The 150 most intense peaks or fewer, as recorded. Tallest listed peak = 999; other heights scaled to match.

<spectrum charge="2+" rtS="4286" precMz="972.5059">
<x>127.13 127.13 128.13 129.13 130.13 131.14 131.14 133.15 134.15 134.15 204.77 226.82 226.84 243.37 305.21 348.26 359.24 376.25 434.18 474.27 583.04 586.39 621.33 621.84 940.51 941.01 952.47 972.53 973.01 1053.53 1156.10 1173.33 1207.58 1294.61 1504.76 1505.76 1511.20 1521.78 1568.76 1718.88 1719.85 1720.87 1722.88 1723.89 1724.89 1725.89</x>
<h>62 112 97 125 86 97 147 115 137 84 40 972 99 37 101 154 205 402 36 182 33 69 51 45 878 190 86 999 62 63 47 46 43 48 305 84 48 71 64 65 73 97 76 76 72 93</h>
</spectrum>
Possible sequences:
#1 (tmtpro)-APISAM(ox)TSYIDDALR (0.90)
PTMs: a TMTpro tag on the N-terminus and oxidation on M6
Calculated monoisotopic mass: 1942.9995 Da
Mass error: -1.1 ppm
Matched intensity: 55%
Bond coverage: 6 of 14
From protein: fructose-bisphosphate aldolase (fba, Q6MKP8)
Location: 114-128
Species: Bdellovibrio bacteriovorus
Precursor neutral mass: 1942.997 Da
Residues the ladder does not order: P2-I3, S4-M6, S8-D11, A13-R15
Peak assignments: 940.51 (prec-CH4SO 2+), 376.25 (b1), 1504.76 (y14-CH4SO), 359.24 (y3), 941.01 (prec-CH4SO 2+ 13C), 474.27 (y4), 348.26 (a1), 131.14 (reporter), 134.15 (reporter), 129.13 (reporter), 133.15 (reporter), 127.13 (reporter), 305.21 (intact tag), 131.14 (reporter), 128.13 (reporter), 130.13 (reporter), 952.47 (y8), 134.15 (reporter), 1505.76 (y14-CH4SO 13C), 1521.78 (b12-CH4SO), 586.39 (b3), 1568.76 (y14), 1053.53 (y9), 127.13 (reporter)

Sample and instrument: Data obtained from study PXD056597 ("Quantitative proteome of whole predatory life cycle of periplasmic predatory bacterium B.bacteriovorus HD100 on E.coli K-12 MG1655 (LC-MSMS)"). The sample is from Bdellovibrio bacteriovorus HD100. Sample conditions: strain: HD100 and K-12 MG1655; material: cell pellet; genotype: wild type; medium: Ca/HEPES buffer. Protease: trypsin. Measurements were performed with Orbitrap Fusion Lumos as the instrument.